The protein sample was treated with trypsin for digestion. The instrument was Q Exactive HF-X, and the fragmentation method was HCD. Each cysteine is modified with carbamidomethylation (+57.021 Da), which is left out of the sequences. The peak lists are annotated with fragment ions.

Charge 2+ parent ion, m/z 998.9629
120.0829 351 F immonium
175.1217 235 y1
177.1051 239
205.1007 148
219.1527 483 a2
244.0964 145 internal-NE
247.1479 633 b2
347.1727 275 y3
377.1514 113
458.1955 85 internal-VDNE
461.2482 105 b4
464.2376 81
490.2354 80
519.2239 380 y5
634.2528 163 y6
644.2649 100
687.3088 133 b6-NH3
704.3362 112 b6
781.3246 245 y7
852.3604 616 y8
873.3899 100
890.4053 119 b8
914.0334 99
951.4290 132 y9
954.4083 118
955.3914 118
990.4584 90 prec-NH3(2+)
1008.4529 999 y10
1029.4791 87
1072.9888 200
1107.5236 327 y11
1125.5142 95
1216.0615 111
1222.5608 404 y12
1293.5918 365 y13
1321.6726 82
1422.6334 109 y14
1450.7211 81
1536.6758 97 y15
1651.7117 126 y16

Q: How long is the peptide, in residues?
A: 19 amino acid residues.

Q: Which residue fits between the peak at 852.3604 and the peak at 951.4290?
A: The observed gap, 99.0686, agrees with the residue mass of valine (V), 99.0684.

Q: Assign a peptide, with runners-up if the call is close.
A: FVVDNEADVGVAFDGDGDR (0.99)

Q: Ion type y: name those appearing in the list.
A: y1, y3, y5, y6, y7, y8, y9, y10, y11, y12, y13, y14, y15 and y16.

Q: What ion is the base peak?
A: m/z 1008.4529: y10, the last 10 residues (GVAFDGDGDR), charge 1+.

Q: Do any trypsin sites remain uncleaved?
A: It has none.